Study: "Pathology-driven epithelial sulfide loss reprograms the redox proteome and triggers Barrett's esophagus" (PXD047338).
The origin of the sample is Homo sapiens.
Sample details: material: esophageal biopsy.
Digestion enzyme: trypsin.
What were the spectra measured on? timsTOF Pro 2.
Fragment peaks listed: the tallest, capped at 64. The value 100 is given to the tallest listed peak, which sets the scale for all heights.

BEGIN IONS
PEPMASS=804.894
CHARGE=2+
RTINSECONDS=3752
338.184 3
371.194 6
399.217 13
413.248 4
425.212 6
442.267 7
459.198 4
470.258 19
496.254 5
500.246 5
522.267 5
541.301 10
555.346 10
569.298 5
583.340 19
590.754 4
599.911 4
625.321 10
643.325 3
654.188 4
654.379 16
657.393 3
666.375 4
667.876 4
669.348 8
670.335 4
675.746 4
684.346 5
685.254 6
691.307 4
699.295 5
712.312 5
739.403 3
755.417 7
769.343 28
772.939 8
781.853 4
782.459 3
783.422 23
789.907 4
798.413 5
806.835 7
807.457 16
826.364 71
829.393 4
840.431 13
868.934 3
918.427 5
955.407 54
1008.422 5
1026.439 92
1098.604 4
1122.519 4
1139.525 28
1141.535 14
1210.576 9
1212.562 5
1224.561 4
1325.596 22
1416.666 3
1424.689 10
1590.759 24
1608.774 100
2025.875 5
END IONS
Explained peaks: b4 399.217, y3 425.212, a5 442.267, b5 470.258, y4 496.254, a6 555.346, b6 583.340, b7 654.379, y6 712.312, y7 769.343, b8 783.422, y8 826.364, b9 840.431, y9 955.407, y10-H2O 1008.422, y10 1026.439, y11-NH3 1122.519, y11 1139.525, y12 1210.576, y13 1325.596, b15-H2O 1416.666, prec 1608.774
Potential peptides:
#1 LAVDALAEGGSEAYSR | confident, 99%
Chemical formula: C68H109N19O26
Calculated mass: 1607.7791 Da
Explained intensity: 69%
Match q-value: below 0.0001
From protein: Protein FAM83H (FAM83H, Q6ZRV2)
Order not fixed by the main ion series: L1-V3, S11-E12, Y14-R16